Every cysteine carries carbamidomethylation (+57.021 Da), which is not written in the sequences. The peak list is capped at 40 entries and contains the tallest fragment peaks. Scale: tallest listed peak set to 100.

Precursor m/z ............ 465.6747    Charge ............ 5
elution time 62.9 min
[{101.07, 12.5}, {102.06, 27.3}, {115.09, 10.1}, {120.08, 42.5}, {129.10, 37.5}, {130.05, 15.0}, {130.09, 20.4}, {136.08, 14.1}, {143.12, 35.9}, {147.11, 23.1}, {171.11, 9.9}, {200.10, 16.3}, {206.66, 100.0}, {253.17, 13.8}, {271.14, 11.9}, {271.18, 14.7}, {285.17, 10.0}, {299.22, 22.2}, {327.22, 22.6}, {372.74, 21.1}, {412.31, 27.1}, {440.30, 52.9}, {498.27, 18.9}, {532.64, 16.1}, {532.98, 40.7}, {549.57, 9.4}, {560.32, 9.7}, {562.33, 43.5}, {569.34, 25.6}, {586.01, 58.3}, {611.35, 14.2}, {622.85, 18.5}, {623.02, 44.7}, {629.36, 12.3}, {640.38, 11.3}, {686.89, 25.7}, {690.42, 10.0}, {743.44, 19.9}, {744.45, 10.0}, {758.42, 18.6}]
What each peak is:
y1 +K: 147.11
y6++: 372.74
y10++: 622.85
y11++ +K: 686.89
y12++ +I: 743.44
y14+++ +AQ: 562.33
y15+++ +A: 586.01
b3 +LRG: 327.22
b4 +L: 440.30
b5 +E: 569.34
b5++: 285.17
b6 +A: 640.38
y1-H2O: 129.10
y1-NH3: 130.09
b2-NH3: 253.17
a3: 299.22
a4: 412.31
internal GL-CO: 143.12
internal GL: 171.11
internal AQ: 200.10
internal AAQ: 271.14
immonium Q: 101.07
immonium E: 102.06
Sequence: LRGLEAAQIKELEELRQTVK, probability 0.90
Modifications: none | Molecular formula: C101H178N30O32 | Calculated monoisotopic mass: 2323.3223 Da | Error: +6.3 ppm | Matched intensity: 59% | Species: Homo sapiens

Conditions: Source organism: Homo sapiens. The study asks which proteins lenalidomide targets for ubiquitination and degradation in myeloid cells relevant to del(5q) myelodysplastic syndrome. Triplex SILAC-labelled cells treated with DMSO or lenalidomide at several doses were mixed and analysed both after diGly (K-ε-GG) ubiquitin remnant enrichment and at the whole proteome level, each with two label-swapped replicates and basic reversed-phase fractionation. Experimental condition: extract: whole proteome; method: triplex SILAC (light/medium/heavy), basic reversed-phase fractionation, Q Exactive; silac mix: light DMSO, medium lenalidomide 1 uM, heavy lenalidomide 10 uM; fraction: 14. Proteins were proteolysed with trypsin. The fragmentation method was HCD.